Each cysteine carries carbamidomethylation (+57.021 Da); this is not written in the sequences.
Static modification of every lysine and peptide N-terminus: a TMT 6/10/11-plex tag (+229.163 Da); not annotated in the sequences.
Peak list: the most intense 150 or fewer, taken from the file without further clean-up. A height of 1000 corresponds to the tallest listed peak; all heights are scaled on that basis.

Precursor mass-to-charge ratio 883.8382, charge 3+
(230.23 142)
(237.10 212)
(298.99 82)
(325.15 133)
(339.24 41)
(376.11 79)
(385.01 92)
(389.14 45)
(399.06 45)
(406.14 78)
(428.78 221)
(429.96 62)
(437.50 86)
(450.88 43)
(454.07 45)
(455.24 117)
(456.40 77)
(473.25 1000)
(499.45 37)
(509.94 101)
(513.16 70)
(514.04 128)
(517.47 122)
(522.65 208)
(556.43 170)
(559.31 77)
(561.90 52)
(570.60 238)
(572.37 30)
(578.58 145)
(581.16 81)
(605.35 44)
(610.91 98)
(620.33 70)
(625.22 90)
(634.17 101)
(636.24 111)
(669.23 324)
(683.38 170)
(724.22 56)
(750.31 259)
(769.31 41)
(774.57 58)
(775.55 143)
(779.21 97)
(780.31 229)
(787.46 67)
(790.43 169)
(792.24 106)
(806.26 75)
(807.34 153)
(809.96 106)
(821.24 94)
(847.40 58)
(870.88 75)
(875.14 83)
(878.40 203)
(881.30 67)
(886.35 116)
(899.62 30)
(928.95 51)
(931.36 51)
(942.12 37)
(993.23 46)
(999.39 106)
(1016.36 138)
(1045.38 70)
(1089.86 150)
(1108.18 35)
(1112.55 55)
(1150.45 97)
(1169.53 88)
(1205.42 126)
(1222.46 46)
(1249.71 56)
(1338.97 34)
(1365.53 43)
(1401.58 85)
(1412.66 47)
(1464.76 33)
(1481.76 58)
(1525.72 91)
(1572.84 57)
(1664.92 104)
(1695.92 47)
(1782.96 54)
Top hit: KLSS(+79.97)IGIQVDCIQPVPK, about even, 55% or KLS(+79.97)SIGIQVDCIQPVPK, about even, 40%
Localization is not certain.
Source protein: Disks large-associated protein 4 (DLGAP4, Q9Y2H0)
Location: 663-679
Protein's organism: Homo sapiens
Measured neutral mass: 2648.493 Da
Fragment annotation under the best match:
- y2++, 237.10
- y1, 376.11
- b4-H3PO4++, 428.78
- y2-H2O, 455.24
- y2, 473.25
- b6-H3PO4++, 514.04
- a1, 559.31
- b7-H3PO4++, 570.60
- y3, 572.37
- y4, 669.23
- b8++ or b2-NH3, 683.38
- b3, 787.46
- b10++, 790.43
- y12++, 792.24
- b13-H3PO4++, 942.12
- y10, 1412.66
- b9, 1464.76
- y11, 1525.72
- y13, 1695.92

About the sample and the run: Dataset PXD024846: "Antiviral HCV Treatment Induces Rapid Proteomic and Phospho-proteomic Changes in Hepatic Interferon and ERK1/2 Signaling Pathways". Organism: Homo sapiens. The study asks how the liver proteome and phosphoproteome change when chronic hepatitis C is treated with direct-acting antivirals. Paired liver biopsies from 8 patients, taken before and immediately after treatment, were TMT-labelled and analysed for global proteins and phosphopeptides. Recorded for this sample: material: liver biopsy; clinical group: chronic hepatitis C virus infection; treatment: before and after direct-acting antiviral therapy mixed in TMT plex. These spectra were measured on Orbitrap Fusion. The fragment scans are low resolution (about ±0.5 m/z).